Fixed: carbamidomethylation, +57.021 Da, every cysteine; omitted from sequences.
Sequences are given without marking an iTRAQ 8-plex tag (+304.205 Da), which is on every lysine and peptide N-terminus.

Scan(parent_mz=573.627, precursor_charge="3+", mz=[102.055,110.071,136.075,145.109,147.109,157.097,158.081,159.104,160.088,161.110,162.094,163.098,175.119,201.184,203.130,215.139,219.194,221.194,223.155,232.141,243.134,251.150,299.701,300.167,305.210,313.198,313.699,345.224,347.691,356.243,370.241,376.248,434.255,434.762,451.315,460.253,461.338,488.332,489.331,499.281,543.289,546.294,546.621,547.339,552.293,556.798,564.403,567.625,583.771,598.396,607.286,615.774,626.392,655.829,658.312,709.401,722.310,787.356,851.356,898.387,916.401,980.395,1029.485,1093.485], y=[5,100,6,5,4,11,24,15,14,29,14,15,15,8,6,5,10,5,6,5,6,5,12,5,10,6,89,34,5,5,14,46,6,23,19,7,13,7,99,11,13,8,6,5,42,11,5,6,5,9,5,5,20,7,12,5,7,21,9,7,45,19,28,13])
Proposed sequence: ALHLEEN[+0.9840]M[+15.9949]DIGR - secure, 99%
Modifications: deamidation on N7 and oxidation on M8; Explained intensity: 74%; Cleavages seen: 11 of 11; Neutral mass: 1717.859 Da
What each peak is:
110.071: imm H
489.331: b2
313.699: b3++
376.248: b1
916.401: y8-CH4SO
552.293: precursor-CH4SO+++
345.224: y3
1029.485: y9-CH4SO
434.762: b5++
787.356: y7-CH4SO
626.392: b3
980.395: y8
175.119: y1
370.241: b4++
1093.485: y9
461.338: a2
543.289: y5-CH4SO
658.312: y6-CH4SO
556.798: b7++
499.281: b6++
305.210: tag ion
598.396: a3
851.356: y7
460.253: y4
722.310: y6
567.625: precursor-H2O+++
223.155: internal LH-CO
243.134: internal LE
215.139: internal LE-CO
615.774: y10++
583.771: y10-CH4SO++
607.286: y5
251.150: internal LH
232.141: y2
102.055: imm E

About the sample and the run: Organism of origin: Phaeodactylum tricornutum. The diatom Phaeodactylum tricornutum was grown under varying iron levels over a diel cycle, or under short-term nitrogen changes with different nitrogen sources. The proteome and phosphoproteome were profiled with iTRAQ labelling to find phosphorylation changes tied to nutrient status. The sample: material: cells. Proteins were digested with trypsin. Tandem mass spectra were obtained on LTQ Orbitrap Velos.